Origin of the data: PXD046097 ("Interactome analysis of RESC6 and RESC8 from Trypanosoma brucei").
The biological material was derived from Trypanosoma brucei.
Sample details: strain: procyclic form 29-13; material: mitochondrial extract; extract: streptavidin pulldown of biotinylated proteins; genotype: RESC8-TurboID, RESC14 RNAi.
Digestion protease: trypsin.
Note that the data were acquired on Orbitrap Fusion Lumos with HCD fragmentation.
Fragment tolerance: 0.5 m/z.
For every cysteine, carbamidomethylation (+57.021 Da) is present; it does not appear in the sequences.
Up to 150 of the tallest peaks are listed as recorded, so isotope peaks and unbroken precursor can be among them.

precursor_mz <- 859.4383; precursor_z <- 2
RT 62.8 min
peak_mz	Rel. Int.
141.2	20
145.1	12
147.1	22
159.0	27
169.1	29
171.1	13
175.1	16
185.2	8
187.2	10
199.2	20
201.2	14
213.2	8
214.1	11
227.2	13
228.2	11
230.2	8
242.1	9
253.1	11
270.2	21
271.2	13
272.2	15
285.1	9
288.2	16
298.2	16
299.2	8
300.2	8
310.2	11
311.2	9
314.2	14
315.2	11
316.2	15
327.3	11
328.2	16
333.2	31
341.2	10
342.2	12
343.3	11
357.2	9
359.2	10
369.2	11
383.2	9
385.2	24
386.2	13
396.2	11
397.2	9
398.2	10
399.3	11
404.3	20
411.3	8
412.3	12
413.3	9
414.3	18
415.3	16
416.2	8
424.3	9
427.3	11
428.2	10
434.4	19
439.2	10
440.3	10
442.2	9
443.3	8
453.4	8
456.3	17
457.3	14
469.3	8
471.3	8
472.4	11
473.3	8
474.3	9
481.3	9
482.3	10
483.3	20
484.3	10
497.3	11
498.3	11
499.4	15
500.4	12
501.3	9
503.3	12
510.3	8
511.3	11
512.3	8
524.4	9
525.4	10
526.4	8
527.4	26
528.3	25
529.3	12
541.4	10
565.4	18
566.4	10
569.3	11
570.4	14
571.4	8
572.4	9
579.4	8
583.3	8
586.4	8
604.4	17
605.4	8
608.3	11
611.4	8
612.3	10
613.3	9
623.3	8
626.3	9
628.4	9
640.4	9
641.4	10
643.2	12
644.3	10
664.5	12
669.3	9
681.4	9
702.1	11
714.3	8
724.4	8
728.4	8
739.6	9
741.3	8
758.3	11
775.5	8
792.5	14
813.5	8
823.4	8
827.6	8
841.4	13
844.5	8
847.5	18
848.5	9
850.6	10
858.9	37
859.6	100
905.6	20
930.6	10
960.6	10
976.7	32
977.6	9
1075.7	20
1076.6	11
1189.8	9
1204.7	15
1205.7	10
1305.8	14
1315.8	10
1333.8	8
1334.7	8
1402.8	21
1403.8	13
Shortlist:
  GSGNPTEVAIQVMTWK (confidence 0.99)
Modified residues: none | Molecular formula: C75H120N20O24S | Explained intensity: 23% | Bonds covered: 13 of 15 | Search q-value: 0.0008 | Source protein: Calcium motive p-type ATPase, putative (Tb09.244.2570, Q38CW7) | Residues: 445-460 | Measured neutral mass: 1716.862 Da | Order not shown by the fragments: G1-S2, G3-N4
Labelled peaks: 147.1 = y1, 333.2 = y2, 434.4 = y3, 565.4 = y4, 664.5 = y5, 792.5 = y6, 905.6 = y7, 976.7 = y8, 1075.7 = y9, 1204.7 = y10, 1305.8 = y11, 1402.8 = y12, 702.1 = y12^2, 145.1 = b2, 316.2 = b4, 643.2 = b7, 813.5 = b9, 775.5 = y6-NH3, 298.2 = b4-H2O, 396.2 = b5-NH3, 497.3 = b6-NH3, 626.3 = b7-NH3, 724.4 = b8-H2O, 850.6 = parent-H2O^2, 159.0 = imm W, 977.6 = y8 13C, 1076.6 = y9 13C, 1205.7 = y10 13C, 1403.8 = y12 13C